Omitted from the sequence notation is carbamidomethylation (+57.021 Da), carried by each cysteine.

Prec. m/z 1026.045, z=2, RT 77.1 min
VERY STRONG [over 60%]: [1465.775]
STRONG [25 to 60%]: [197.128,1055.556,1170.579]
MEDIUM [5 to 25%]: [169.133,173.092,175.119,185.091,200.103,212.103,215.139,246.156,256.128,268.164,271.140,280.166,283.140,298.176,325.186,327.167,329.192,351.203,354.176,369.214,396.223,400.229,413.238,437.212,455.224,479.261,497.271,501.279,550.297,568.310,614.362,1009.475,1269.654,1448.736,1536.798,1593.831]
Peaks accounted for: 175.119 = y1, 329.192 = y3, 400.229 = y4, 501.279 = y5, 614.362 = y6, 1055.556 = y10, 1170.579 = y11, 1269.654 = y12, 1465.775 = y14, 1536.798 = y15, 1593.831 = y16, 215.139 = b2, 1448.736 = y14-NH3, 197.128 = b2-H2O, 298.176 = b3-H2O, 369.214 = b4-H2O, 497.271 = b6-H2O, 568.310 = b7-H2O, 173.092 = int(TA), 200.103 = int(AAG), 268.164 = int(APV), 271.140 = int(AAGA), 325.186 = int(GAPV), 327.167 = int(TAGP)
Sequence: LTTAAGAPVVDNNNVITAGPR
Match probability: 0.99
Explained intensity: 70%
Backbone bonds with an ion: 12 of 20
Observed mass: 2050.075 Da
Order not shown by the fragments: L1-T2, T3-A5, P8-V9, N12-V15, G19-P20

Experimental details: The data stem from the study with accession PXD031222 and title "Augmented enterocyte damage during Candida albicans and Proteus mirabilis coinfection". Organisms in this study: Candida albicans and Proteus mirabilis HI4320. Conditions of this sample: strain: HI4320; medium: KBM cell culture medium; treatment: none (unconditioned medium); time: 5 h. Digestion enzyme: trypsin. MS/MS acquired on Q Exactive HF.